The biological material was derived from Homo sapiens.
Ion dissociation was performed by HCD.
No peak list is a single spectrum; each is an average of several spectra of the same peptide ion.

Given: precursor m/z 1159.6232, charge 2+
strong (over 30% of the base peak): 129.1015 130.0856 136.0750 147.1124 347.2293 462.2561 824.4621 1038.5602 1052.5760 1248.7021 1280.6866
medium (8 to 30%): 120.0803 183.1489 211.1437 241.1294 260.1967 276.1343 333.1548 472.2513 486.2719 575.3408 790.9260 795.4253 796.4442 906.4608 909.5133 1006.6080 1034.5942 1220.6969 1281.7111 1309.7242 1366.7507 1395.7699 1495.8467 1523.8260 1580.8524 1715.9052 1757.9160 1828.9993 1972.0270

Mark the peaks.
147.1124 y1, 260.1967 y2, 347.2293 y3, 462.2561 y4, 575.3408 y5, 795.4253 y7, 1280.6866 y11, 1052.5760 y18^2, 472.2513 b4, 909.5133 b8, 1038.5602 b9, 1248.7021 b11, 1395.7699 b12, 1523.8260 b13, 1580.8524 b14, 790.9260 b14^2, 1972.0270 b17, 129.1015 y1-18, 130.0856 y1-17, 906.4608 y8-17, 1828.9993 y16-18, 1220.6969 a11, 1495.8467 a13, 183.1489 internal PI-28, 211.1437 internal PI, 276.1343 internal FQ, 333.1548 internal FQG, 486.2719 internal PIFQ, 120.0803 imm F, 136.0750 imm Y, 1281.7111 y11 13C

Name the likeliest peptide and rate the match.
VDTRPINLEPIFQGYIDSLK
Probability correct: 0.99

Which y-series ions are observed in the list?
y1, y2, y3, y4, y5, y7, y11 and y18.

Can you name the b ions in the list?
b4, b8, b9, b11, b12, b13, b14 and b17.